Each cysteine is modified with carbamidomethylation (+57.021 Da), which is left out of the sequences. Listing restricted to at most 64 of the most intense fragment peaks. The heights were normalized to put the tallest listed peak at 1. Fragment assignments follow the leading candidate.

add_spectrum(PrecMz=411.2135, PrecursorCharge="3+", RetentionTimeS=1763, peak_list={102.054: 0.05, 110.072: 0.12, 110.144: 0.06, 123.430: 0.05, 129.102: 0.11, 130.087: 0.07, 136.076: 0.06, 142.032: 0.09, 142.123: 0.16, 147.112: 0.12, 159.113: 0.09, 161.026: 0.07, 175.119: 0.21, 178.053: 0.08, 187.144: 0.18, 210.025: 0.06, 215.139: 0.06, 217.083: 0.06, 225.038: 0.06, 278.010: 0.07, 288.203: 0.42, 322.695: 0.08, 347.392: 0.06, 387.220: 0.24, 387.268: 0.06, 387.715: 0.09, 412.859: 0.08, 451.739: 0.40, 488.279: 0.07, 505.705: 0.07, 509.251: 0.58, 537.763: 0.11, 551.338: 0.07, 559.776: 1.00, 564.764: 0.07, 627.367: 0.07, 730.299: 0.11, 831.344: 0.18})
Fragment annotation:
175.12: y1 +R
288.20: y2 +I
488.28: y4 +AE
322.70: y5^2 +R
387.22: y6^2 +E
451.74: y7^2 +E
509.25: y8^2 +D
559.78: y9^2 +T
215.14: b2 +LT
187.14: a2
217.08: int. TD
102.05: E immonium
Putative peptide: LTDEERAEIR - secure
Bonds covered: 8 of 9; Measured neutral mass: 1230.619 Da

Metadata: The proteins were cleaved with trypsin. Data were collected with HCD fragmentation on Q Exactive.